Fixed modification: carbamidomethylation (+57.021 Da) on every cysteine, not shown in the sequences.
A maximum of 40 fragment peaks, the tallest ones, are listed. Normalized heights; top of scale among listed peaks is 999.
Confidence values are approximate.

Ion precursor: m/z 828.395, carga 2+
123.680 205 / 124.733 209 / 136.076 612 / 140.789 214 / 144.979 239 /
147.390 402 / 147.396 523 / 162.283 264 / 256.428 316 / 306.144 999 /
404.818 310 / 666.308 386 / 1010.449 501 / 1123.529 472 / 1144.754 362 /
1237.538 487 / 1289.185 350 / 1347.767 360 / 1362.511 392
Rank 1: AAYLNLTQDPNHPAM 90%
Elemental formula: C72H110N20O23S
Monoisotopic mass: 1654.7773 Da
Explained intensity: 45%
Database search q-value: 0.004
Peptide ends: one end was not made by the enzyme
Stretches of unproven order: A1-Y3, T7-D9, P10-M15
Assignments: 136.076 Y immonium; 306.144 b3; 666.308 y6; 1010.449 y9; 1123.529 y10; 1237.538 y11

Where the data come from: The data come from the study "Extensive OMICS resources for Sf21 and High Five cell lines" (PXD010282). The study covers Spodoptera frugiperda and Trichoplusia ni. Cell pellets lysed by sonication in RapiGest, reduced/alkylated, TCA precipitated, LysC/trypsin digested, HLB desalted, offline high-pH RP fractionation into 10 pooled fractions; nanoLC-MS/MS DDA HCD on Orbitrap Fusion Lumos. Recorded for this sample: strain: High Five; material: cells; extract: tryptic peptides, high pH reversed-phase prefractionated; method: MaxQuant Andromeda peak list, HCD FTMS. Digestion protease: trypsin. Processing: isotope clusters collapsed and converted to charge 1; other peaks left as measured.